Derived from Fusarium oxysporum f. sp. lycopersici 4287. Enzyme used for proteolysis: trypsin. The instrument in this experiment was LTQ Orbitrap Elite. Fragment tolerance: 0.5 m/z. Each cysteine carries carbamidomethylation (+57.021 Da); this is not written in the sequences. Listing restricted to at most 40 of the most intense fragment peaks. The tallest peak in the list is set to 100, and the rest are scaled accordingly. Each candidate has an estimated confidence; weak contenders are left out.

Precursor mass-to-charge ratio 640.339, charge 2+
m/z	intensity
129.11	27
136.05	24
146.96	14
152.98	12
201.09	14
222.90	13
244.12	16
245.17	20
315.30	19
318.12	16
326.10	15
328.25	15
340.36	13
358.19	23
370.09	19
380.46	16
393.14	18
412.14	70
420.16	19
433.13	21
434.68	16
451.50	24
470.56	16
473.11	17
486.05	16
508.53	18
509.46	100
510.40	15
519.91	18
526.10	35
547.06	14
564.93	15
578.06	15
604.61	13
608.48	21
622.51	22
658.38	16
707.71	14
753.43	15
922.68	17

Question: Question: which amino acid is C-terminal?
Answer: Lysine [K].

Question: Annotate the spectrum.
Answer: 146.96 = y1 +K, 315.30 = y3 +PA, 412.14 = y4 +P, 509.46 = y5 +P, 622.51 = y6 +L, 922.68 = y9 +DGQ, 245.17 = b2 +M(+15.99)P, 358.19 = b3 +L, 473.11 = b4 +D, 658.38 = b6 +GQ, 129.11 = y1-H2O, 340.36 = b3-H2O, 753.43 = b7-H2O, 510.40 = y5 isotope

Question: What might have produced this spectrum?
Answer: M(+15.99)PLDGQLPPPAK (confidence 99%)

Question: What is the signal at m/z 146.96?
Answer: The peak at m/z 146.96 comes from y1, that is, the last residue (K), charge 1+.

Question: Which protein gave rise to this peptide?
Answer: Malate dehydrogenase (FOXG_04260, A0A0J9UNL5), residues 69 to 80.

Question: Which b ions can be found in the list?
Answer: b2, b3, b4 and b6.

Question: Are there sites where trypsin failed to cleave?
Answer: Missed cleavages: none.